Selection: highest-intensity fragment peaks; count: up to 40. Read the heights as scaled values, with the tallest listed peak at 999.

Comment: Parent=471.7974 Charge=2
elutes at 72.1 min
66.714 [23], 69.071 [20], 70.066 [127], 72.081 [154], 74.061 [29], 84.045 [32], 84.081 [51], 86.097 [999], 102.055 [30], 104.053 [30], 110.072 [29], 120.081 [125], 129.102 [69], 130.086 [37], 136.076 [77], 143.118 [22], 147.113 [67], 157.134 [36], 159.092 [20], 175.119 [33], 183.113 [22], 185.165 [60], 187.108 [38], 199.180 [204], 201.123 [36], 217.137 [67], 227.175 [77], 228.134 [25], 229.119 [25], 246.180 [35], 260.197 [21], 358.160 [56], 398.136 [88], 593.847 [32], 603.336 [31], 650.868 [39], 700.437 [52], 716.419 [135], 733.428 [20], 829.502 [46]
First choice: ILLDEIVK - very strong
Elemental formula: C44H79N9O13
Error: +0.5 ppm
Bonds covered: 5 of 7
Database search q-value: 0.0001
Stretches of unproven order: D4-I6
Interpreted peaks:
66.714 [23] [n/a], 69.071 [20] [n/a], 70.066 [127] [n/a], 72.081 [154] [Imm-V], 74.061 [29] [n/a], 84.045 [32] [Imm-E-H2O], 84.081 [51] [Imm-K-NH3], 86.097 [999] [Imm-L/I], 102.055 [30] [Imm-E], 104.053 [30] [n/a], 110.072 [29] [n/a], 120.081 [125] [n/a], 129.102 [69] [y1-H2O], 130.086 [37] [y1-NH3], 136.076 [77] [n/a], 143.118 [22] [n/a], 147.113 [67] [y1], 157.134 [36] [n/a], 159.092 [20] [n/a], 175.119 [33] [n/a], 183.113 [22] [n/a], 185.165 [60] [n/a], 187.108 [38] [n/a], 199.180 [204] [a2], 201.123 [36] [internal-LD-CO], 217.137 [67] [n/a], 227.175 [77] [b2], 228.134 [25] [n/a], 229.119 [25] [internal-LD], 246.180 [35] [y2], 260.197 [21] [n/a], 358.160 [56] [internal-LDE], 398.136 [88] [n/a], 593.847 [32] [n/a], 603.336 [31] [y5], 650.868 [39] [n/a], 700.437 [52] [n/a], 716.419 [135] [y6], 733.428 [20] [n/a], 829.502 [46] [y7]

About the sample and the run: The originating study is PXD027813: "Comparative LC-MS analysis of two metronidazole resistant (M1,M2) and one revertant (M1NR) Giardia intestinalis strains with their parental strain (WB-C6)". Derived from Giardia lamblia ATCC 50803. Sample details: material: trophozoite cells; medium: TYI-S-33; strain: WB-C6; genotype: parental, metronidazole sensitive. Proteolysis: trypsin. MS instrument: Q Exactive Plus | fragmentation: HCD.